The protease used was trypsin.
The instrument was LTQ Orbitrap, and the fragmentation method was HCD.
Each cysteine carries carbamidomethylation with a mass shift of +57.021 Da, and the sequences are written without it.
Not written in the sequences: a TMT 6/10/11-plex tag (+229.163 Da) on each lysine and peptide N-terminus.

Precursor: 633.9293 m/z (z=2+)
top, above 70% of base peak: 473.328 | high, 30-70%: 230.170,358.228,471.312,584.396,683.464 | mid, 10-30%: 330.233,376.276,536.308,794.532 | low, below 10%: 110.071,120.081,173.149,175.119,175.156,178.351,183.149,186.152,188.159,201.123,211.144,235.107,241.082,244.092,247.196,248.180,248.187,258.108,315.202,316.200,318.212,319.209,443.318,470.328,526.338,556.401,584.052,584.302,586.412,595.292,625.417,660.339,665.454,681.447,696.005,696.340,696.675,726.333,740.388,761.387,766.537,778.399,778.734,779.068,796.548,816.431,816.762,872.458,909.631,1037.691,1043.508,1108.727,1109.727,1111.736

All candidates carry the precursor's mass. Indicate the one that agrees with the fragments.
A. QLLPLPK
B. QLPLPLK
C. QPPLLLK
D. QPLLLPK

A; QLLPLPK. b and y ions matched in the spectrum: 11 for A, 7 for B, 3 for C and 7 for D.

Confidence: very likely
Lower-ranked matches: QLLPIPK - long shot
Labelled peaks, assuming the first:
ion	m/z
y2	473.328
b2	471.312
y4	683.464
b1	358.228
b3	584.396
cleaved tag	230.170
a1	330.233
y1	376.276
b5	794.532
a2	443.318
y5	796.548
a3	556.401
y3	586.412
a5	766.537
y6	909.631
b4	681.447
int LP-CO	183.149
int LP	211.144
precursor-NH3^2	625.417
y4-H2O	665.454